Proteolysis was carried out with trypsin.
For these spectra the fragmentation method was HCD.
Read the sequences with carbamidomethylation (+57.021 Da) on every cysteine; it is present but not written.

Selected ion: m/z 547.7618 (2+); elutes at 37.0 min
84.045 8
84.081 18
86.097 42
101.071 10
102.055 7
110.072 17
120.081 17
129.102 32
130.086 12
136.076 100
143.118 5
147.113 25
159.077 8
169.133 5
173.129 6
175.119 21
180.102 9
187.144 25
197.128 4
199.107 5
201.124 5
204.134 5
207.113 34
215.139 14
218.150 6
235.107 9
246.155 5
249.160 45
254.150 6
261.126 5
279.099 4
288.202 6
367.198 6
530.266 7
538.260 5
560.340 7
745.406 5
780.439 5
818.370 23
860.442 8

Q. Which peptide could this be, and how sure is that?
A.
#1 YISYNSYGK, probability 99%

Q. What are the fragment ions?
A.
- 136.08: immonium Y
- 249.16: a(2)
- 86.10: immonium L/I
- 129.10: y(1)-18
- 147.11: y(1)
- 818.37: y(7)
- 84.08: immonium K-17
- 130.09: y(1)-17
- 367.20: y(3)
- 173.13: IS-28 internal
- 201.12: IS internal
- 204.13: y(2)

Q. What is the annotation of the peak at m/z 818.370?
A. The ion y(7) gives the peak at m/z 818.370; it corresponds to the last 7 residues (SYNSYGK), charge 1+.

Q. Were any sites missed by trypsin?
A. No, none.